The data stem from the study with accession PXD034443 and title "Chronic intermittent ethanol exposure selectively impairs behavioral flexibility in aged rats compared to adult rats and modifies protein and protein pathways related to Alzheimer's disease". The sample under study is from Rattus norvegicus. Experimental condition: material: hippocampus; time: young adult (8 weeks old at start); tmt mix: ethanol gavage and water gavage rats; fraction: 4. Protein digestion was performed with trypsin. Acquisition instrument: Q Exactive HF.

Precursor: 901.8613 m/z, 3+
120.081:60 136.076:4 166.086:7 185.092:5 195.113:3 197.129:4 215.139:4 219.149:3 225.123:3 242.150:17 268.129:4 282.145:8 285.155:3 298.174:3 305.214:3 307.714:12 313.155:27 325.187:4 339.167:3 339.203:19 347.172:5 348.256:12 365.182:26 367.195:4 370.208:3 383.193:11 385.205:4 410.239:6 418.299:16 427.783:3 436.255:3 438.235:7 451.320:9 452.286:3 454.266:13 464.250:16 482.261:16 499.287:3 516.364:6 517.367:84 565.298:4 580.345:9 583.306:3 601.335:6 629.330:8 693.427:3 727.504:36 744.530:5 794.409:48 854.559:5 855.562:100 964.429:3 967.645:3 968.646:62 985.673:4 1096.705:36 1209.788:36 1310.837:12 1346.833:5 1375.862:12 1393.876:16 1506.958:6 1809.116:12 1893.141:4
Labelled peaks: imm. F (120.08), y1 (166.09), internal PS (185.09), internal PP (195.11), internal VP (197.13), internal LT (215.14), internal LQ (242.15), internal PPS (282.15), internal LGN (285.16), tag ion (305.21), y2 (313.16), internal PLQ (339.20), internal QIQ (370.21), internal TPPS (383.19), internal PSTV (385.21), b1 (418.30), internal PLQI (452.29), internal PPSTV (482.26), b2 (517.37), internal PLQIQ (580.35), internal PPSTVF (629.33), internal PLQIQL (693.43), b4 (727.50), y7 (794.41), b5 (855.56), b6 (968.65), b7 (1096.71), b8 (1209.79), b9 (1310.84), b10-H2O (1393.88), b11-H2O (1506.96), b14 (1809.12), b15-NH3 (1893.14)
Peptide matches:
1. [TMTpro]-LVPLQIQLTTLGNLTPPSTVFF [almost certain, 99%]
Modified residues: a TMTpro tag on the N-terminus | Intensity explained: 78% | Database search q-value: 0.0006 | Precursor neutral mass: 2702.562 Da